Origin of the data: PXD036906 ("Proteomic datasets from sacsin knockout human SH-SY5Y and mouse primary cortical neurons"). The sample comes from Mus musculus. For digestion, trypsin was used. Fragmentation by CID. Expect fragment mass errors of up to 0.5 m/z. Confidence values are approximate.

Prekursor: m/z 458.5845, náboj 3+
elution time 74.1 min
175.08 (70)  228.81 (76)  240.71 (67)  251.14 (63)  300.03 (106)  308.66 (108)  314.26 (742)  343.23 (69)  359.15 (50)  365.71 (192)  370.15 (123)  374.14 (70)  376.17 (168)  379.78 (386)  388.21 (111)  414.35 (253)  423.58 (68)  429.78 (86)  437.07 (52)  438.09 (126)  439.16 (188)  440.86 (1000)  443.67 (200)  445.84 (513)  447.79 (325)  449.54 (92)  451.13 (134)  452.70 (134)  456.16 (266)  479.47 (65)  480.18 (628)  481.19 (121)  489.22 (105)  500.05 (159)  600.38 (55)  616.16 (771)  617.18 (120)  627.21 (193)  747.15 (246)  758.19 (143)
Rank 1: [+229.1629]-IHFMC[+57.0215]PLAR
Match probability: 99%
Modifications: a TMT 6/10/11-plex tag on the N-terminus and carbamidomethylation on C5 | Calculated mass: 1372.7311 Da | Share of listed intensity explained: 56% | Backbone bonds with an ion: 7 of 8 | Protein: Testis-expressed protein 264 homolog (Tex264, E9Q137) | Organism: Mus musculus | Measured neutral mass: 1372.732 Da | Residues the ladder does not order: L7-A8
What each peak is:
175.08 (70)[y1]  228.81 (76)[unassigned]  240.71 (67)[b2^2+]  251.14 (63)[unassigned]  300.03 (106)[unassigned]  308.66 (108)[y5^2+]  314.26 (742)[b3^2+]  343.23 (69)[b1]  359.15 (50)[y3]  365.71 (192)[unassigned]  370.15 (123)[unassigned]  374.14 (70)[y6^2+]  376.17 (168)[unassigned]  379.78 (386)[b4^2+]  388.21 (111)[unassigned]  414.35 (253)[unassigned]  423.58 (68)[unassigned]  429.78 (86)[unassigned]  437.07 (52)[unassigned]  438.09 (126)[unassigned]  439.16 (188)[y4-17 or y7-17^2+]  440.86 (1000)[unassigned]  443.67 (200)[unassigned]  445.84 (513)[unassigned]  447.79 (325)[y7^2+]  449.54 (92)[unassigned]  451.13 (134)[unassigned]  452.70 (134)[precursor-18^3+]  456.16 (266)[y4]  479.47 (65)[unassigned]  480.18 (628)[b2]  481.19 (121)[b2 isotope]  489.22 (105)[unassigned]  500.05 (159)[unassigned]  600.38 (55)[b8^2+]  616.16 (771)[y5]  617.18 (120)[y5 isotope]  627.21 (193)[b3]  747.15 (246)[y6]  758.19 (143)[b4]